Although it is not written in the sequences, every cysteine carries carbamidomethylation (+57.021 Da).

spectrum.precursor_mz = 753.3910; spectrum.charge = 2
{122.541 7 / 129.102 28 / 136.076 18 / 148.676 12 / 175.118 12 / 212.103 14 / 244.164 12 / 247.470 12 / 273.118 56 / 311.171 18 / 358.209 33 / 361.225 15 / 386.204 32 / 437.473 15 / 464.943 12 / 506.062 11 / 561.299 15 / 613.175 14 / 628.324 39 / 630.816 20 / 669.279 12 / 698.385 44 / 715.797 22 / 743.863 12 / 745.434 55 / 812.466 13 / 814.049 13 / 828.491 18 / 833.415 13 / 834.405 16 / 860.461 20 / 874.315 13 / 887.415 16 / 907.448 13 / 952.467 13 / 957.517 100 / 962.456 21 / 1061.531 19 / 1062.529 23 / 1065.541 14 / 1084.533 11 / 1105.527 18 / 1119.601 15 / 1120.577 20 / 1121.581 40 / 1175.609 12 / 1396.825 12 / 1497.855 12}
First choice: SANIYPN[Deamidated]FRPTPK (0.99)
Modified residues: deamidation on N7 | Precursor mass error: +0.0 ppm | Explained intensity: 37% | From protein: NADH dehydrogenase [ubiquinone] 1 beta subcomplex subunit 4 (Ndufb4, Q9CQC7) | Protein positions: 73-85 | Protein's organism: Mus musculus
Explained peaks: 129.102 y1-H2O; 136.076 immonium Y; 244.164 y2; 273.118 b3; 358.209 a4; 386.204 b4; 745.434 y6; 860.461 y7; 957.517 y8; 1120.577 y9

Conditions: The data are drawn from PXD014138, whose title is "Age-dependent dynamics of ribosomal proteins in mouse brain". Sample organism: Mus musculus. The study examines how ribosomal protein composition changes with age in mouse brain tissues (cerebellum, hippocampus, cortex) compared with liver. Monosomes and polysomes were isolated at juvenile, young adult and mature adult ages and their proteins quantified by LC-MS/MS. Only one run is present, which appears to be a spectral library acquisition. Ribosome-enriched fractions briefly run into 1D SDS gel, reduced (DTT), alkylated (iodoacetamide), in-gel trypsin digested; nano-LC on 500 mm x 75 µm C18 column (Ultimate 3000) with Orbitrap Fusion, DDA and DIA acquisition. Conditions of this sample: strain: CD-1 IGS. Peptides were produced with trypsin as the protease. Instrument of acquisition: Orbitrap Fusion.